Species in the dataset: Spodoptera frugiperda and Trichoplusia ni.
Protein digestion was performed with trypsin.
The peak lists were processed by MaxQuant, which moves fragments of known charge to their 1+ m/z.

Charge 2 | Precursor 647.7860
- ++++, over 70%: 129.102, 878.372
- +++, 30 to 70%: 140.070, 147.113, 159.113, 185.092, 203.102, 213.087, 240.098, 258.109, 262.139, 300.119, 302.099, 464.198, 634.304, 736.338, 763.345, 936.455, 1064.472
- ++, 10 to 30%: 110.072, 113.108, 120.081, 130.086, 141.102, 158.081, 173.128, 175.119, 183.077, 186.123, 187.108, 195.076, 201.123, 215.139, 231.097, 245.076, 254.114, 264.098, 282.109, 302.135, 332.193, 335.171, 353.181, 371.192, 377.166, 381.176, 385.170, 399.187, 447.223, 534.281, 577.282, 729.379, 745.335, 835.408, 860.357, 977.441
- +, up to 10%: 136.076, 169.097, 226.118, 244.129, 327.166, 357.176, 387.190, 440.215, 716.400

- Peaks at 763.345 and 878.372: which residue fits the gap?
  The peaks are 115.027 apart, matching aspartate (D) with residue mass 115.027.

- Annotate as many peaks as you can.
  147.113 = y1 +K, 262.139 = y2 +D, 377.166 = y3 +D, 464.198 = y4 +S, 577.282 = y5 +L, 634.304 = y6 +G, 763.345 = y7 +E, 878.372 = y8 +D, 977.441 = y9 +V, 1064.472 = y10 +S, 231.097 = b2 +ET, 129.102 = y1-H2O, 130.086 = y1-NH3, 244.129 = y2-H2O, 745.335 = y7-H2O, 860.357 = y8-H2O, 213.087 = b2-H2O, 300.119 = b3-H2O, 399.187 = b4-H2O, 203.102 = a2, 159.113 = int SV-CO, 169.097 = int SV-H2O, 173.128 = int LS-CO, 187.108 = int SV, 201.123 = int LS, 245.076 = int DE, 302.099 = int DEG, 302.135 = int SVD, 387.190 = int EGLS

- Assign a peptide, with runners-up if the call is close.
    ETSVDEGLSDDK (confidence 0.99)

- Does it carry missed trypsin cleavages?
  No missed cleavages.

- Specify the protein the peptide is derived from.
  TP53-binding protein 1 isoform X1 (LOC118274254, A0A9R0EP18, Spodoptera frugiperda), residues 531 to 542; it is shared, with other genes numbering 1.

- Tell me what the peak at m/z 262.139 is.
  Ion: y2. m/z: 262.139. Corresponds to the last 2 residues (DK), charge 1+.

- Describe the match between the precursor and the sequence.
  Calculated m/z: 647.7859; error: +0.2 ppm.